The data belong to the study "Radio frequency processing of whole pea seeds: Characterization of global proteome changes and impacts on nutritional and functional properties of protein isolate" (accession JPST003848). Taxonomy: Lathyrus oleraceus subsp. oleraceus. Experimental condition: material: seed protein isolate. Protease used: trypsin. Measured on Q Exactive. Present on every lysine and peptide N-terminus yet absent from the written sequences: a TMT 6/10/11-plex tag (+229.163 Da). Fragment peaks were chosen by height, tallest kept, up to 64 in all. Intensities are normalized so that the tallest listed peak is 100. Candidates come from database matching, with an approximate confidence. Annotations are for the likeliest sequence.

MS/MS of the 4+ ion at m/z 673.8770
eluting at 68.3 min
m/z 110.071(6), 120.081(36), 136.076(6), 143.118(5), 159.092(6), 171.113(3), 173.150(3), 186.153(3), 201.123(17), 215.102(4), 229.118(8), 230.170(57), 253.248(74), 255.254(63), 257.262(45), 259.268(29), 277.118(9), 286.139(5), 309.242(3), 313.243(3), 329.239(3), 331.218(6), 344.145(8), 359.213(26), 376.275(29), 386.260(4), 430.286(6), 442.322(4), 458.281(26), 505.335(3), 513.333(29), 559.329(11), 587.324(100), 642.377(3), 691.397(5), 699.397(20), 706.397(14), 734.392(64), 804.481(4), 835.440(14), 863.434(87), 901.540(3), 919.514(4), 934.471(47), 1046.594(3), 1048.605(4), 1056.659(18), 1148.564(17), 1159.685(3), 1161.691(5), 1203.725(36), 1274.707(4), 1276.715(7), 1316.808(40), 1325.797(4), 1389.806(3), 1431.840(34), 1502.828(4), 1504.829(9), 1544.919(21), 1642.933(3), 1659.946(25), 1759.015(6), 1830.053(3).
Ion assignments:
| m/z | ion |
|---|---|
| 376.275 | y1 |
| 513.333 | y2 |
| 642.377 | y3 |
| 699.397 | y4 |
| 1056.659 | y5 |
| 1203.725 | y6 |
| 1316.808 | y7 |
| 1431.840 | y8 |
| 1544.919 | y9 |
| 1659.946 | y10 |
| 1759.015 | y11 |
| 1830.053 | y12 |
| 359.213 | b1 |
| 458.281 | b2 |
| 587.324 | b3 |
| 734.392 | b4 |
| 863.434 | b5 |
| 934.471 | b6 |
| 1148.564 | b8 |
| 1642.933 | y10-NH3 |
| 331.218 | a1 |
| 430.286 | a2 |
| 559.329 | a3 |
| 706.397 | a4 |
| 835.440 | a5 |
| 143.118 | internal AV-CO |
| 171.113 | internal AV |
| 201.123 | internal VE-CO |
| 215.102 | internal VD |
| 229.118 | internal VE |
| 277.118 | internal EF |
| 286.139 | internal AVD |
| 344.145 | internal DID |
| 505.335 | internal FK |
| 691.397 | internal FKGE |
| 110.071 | imm(H) |
| 120.081 | imm(F) |
| 230.170 | intact tag |
Candidates: {"EVEFEAVDIDIFKGEHK": "99%"}
Elemental formula: C115[13C]12H197N24[15N]3O36; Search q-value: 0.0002; Protein match: glutathione transferase (KIW84_055426, A0A9D5AFS8); Location: 24-40; Taxon: Pisum sativum; Observed mass: 2691.479 Da